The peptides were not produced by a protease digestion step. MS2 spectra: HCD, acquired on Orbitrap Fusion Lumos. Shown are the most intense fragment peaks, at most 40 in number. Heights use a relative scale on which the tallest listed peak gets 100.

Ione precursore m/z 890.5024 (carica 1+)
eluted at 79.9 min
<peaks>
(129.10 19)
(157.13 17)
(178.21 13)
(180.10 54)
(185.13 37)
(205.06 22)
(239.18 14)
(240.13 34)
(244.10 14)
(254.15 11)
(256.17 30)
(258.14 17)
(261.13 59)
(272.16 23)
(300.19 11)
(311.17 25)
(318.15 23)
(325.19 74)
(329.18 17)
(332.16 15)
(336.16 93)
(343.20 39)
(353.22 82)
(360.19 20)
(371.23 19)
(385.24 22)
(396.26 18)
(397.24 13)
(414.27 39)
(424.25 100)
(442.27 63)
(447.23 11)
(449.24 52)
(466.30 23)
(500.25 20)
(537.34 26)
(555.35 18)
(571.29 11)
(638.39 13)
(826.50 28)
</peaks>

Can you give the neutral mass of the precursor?
Neutral mass = 1 × (m/z − 1.00728) = 889.495 Da.

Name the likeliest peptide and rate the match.
ALASVIM[Oxidation]GL, 95%

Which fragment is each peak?
424.25,b5-H2O
336.16,y3
325.19,b4-H2O
442.27,b5
261.13,int. IM[Oxidation]
449.24,y4
343.20,b4
414.27,a5
185.13,b2
240.13,int. ASV-H2O
256.17,b3
826.50,p-CH4SO
537.34,b6-H2O
272.16,y3-CH4SO
318.15,y3-H2O
205.06,int. M[Oxidation]G
385.24,y4-CH4SO
360.19,int. VIM[Oxidation]
371.23,int. LASV
555.35,b6
157.13,a2
258.14,int. ASV
638.39,b7-CH4SO
447.23,int. SVIM[Oxidation]
300.19,int. SVI

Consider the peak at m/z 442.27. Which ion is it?
m/z 442.27 is b5: the first 5 residues (ALASV), charge 1+.